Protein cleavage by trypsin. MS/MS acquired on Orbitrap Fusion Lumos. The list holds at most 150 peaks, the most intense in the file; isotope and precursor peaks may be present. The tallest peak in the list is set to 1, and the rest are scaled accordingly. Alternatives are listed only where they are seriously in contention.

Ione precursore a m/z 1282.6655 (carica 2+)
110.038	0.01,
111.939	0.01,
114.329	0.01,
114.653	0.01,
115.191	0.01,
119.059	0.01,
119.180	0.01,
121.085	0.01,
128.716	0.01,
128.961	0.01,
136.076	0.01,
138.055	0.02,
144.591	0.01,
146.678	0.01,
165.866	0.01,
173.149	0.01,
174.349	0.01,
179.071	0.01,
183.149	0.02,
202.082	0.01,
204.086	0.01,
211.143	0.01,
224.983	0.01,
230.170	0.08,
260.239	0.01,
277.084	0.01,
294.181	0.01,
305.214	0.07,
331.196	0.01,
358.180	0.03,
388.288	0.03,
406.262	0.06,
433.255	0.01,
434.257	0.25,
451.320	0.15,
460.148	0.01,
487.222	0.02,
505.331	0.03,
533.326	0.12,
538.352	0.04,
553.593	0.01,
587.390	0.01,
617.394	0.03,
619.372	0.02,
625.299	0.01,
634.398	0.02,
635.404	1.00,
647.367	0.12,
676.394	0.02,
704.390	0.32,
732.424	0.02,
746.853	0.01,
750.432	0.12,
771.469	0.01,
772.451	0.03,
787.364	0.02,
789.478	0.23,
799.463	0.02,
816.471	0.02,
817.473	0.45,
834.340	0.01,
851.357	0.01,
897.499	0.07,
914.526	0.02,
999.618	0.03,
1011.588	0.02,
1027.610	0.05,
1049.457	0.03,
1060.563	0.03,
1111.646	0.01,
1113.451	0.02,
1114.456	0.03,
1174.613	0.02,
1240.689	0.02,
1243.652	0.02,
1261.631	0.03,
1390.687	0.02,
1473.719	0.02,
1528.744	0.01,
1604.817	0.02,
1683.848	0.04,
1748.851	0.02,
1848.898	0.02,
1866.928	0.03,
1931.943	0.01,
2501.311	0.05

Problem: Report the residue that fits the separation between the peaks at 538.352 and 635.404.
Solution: The gap equals 97.052 and corresponds to proline (P), which has a residue mass of 97.053.

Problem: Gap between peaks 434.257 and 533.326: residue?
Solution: The residue matching the gap of 99.069 is valine (V), residue mass 99.068.

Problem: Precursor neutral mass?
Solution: 2563.316 Da [(m/z − 1.00728) × 2].

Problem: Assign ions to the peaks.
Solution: y1 at 451.320, y2 at 538.352, y3 at 635.404, y4 at 750.432, y5 at 897.499, y6 at 1060.563, y7 at 1174.613, y8 at 1261.631, y9 at 1390.687, b1 at 434.257, b2 at 533.326, b3 at 647.367, b4 at 704.390, b5 at 817.473, b6 at 914.526, b7 at 1027.610, y3-18 at 617.394, y4-18 at 732.424, y10-64 at 1473.719, y12-64 at 1683.848, b5-18 at 799.463, a1 at 406.262, a2 at 505.331, a3 at 619.372, a4 at 676.394, a5 at 789.478, a7 at 999.618, int. LP-28 at 183.149, int. SN at 202.082, int. LP at 211.143, int. M[+15.9949]E at 277.084, int. PIM[+15.9949] at 358.180, int. PIM[+15.9949]E at 487.222, immonium Y at 136.076, whole tag at 305.214

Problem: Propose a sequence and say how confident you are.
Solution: [+304.2071]-EVNGLPIM[+15.9949]ESNYFDPSK[+304.2071]
Assignment confidence: 0.99

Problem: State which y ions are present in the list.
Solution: y1, y2, y3, y4, y5, y6, y7, y8 and y9.

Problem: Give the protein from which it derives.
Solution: NADH dehydrogenase [ubiquinone] 1 beta subcomplex subunit 11, mitochondrial (Ndufb11, O09111), residues 128 to 144.

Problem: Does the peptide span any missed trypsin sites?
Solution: There are none.

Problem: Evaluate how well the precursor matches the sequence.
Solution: That is an error of +1.5 ppm, since the calculated m/z is 1282.6635.